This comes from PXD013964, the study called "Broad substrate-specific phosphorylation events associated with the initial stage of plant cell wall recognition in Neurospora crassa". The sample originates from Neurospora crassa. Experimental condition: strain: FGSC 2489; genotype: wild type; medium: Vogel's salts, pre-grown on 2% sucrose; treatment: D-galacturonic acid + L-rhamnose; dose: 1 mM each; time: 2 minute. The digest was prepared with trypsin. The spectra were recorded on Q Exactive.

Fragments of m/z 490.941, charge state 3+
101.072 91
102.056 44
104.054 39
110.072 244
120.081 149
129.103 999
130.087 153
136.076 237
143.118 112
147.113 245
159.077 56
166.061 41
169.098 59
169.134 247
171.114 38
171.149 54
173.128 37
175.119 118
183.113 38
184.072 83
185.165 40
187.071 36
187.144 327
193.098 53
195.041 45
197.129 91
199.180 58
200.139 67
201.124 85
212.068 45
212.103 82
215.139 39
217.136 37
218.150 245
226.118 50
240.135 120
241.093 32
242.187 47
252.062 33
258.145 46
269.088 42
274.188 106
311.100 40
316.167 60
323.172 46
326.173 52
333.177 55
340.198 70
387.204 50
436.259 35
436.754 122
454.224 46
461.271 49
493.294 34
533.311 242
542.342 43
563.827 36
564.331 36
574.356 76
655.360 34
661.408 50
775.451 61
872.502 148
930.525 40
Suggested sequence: NNGSLLPNKPAFAK
Chance of being right: 0.99
Mods: none | Calculated monoisotopic mass: 1469.7991 Da | Bonds covered: 9 of 13 | Neutral mass: 1469.801 Da
Ions assigned: {"immonium F": 120.081, "y1-H2O": 129.103, "y1-NH3": 130.087, "y1": 147.113, "y3²⁺": 183.113, "y2-H2O": 200.139, "y2-NH3": 201.124, "b2-NH3": 212.068, "y2": 218.150, "int. GSL-H2O": 240.135, "int. GSL": 258.145, "b3-NH3": 269.088, "int. PAF": 316.167, "int. PNK": 340.198, "int. PAFA": 387.204, "y4": 436.259, "y8²⁺": 436.754, "y9²⁺": 493.294, "y5": 533.311, "int. PNKPAF": 655.360, "y6": 661.408, "y7": 775.451, "y8": 872.502}